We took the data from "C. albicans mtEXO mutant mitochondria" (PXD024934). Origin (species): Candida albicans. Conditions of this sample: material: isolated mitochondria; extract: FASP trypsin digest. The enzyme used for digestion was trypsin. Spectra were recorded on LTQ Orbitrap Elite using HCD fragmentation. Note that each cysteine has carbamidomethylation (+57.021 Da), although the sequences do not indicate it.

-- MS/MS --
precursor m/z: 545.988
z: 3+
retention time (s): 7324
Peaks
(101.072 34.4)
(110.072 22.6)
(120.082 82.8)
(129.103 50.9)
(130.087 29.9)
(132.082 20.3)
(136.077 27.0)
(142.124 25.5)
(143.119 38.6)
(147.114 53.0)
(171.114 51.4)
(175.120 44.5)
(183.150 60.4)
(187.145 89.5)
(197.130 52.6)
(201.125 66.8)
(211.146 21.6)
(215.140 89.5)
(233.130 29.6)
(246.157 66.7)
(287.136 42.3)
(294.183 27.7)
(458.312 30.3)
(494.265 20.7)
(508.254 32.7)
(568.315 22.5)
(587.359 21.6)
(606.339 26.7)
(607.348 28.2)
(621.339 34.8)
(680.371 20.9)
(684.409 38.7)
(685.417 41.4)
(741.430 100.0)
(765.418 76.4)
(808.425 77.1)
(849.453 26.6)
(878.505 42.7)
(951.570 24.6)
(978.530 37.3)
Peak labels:
  101.072 immonium Q
  175.120 y1
  287.136 b3
  294.183 y5++
  458.312 y4
  494.265 internal PIGPE
  568.315 b6-H2O
  587.359 y5
  607.348 internal PIGPEL
  684.409 y6
  741.430 y7
  765.418 b8-NH3
  878.505 b9-NH3
  951.570 y9
Best match: TGQIVSVPIGPELLGR
Assignment confidence: 0.90
Elemental formula: C73H126N20O22
Monoisotopic mass: 1634.9356 Da
Intensity explained: 32%
Backbone bonds with an ion: 7 of 15
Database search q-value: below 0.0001
From protein: ATP synthase subunit alpha (ATP1, A0A1D8PDC4)
Position in protein: 129-144